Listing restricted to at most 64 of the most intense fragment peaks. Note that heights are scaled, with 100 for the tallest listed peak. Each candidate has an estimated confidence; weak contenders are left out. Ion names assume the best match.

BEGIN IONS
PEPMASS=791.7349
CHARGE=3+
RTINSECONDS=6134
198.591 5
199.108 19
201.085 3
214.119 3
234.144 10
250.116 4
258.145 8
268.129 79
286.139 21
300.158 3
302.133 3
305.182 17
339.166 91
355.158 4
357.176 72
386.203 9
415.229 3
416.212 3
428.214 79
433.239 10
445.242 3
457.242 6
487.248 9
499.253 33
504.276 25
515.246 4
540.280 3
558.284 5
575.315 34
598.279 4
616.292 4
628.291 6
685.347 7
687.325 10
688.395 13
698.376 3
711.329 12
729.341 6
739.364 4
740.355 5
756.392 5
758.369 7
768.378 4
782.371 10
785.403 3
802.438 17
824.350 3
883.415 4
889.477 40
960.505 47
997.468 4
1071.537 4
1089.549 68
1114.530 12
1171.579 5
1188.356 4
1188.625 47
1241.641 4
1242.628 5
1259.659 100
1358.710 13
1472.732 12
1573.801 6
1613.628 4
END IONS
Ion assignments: y(2) +SK 234.144, y(3) +A 305.182, y(4) +Q 433.239, y(5) +A 504.276, y(6) +A 575.315, y(7) +L 688.395, y(8) +N 802.438, y(9) +S 889.477, y(9)++ 445.242, y(10) +A 960.505, y(11) +E 1089.549, y(12) +V 1188.625, y(13) +A 1259.659, y(14) +V 1358.710, y(16) +TN 1573.801, b(2) +(fo)-VA 199.108, b(3) +S 286.139, b(4) +A 357.176, b(5) +A 428.214, b(6) +A 499.253, b(7) +E 628.291, b(8) +T 729.341, b(12) 1114.530, y(4)-H2O 415.229, y(4)-NH3 416.212, y(5)-NH3 487.248, y(6)-NH3 558.284, y(8)-NH3 785.403, y(11)-H2O 1071.537, y(12)-NH3 1171.579, y(13)-H2O 1241.641, y(13)-NH3 1242.628, b(3)-H2O 268.129, b(4)-H2O 339.166, b(8)-H2O 711.329, b(9)-H2O 782.371, b(10)-H2O 883.415, b(11)-H2O 997.468, a(3) 258.145, int. AE 201.085, int. NV 214.119, int. AET 302.133, int. ATNV 386.203
Putative IDs:
* (fo)-VASAAAETATNVAVEASNLAAQASK 90%
Elemental formula: C98H165N29O39 | Theoretical neutral mass: 2372.1819 Da | Error: +0.4 ppm | Matched intensity: 90% | Backbone bonds with an ion: 21 of 24 | Measured neutral mass: 2372.183 Da | Order not shown by the fragments: V1-A2, T10-N11, S24-K25

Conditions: The sample originates from Sordaria macrospora. Experimental condition: strain: R19027 (wild type); genotype: wild type; genome: PRJNA391581; material: mycelium; time: 7 days; medium: BMM liquid medium; method: trypsin digestion, pH 8. The peptides result from digestion with trypsin.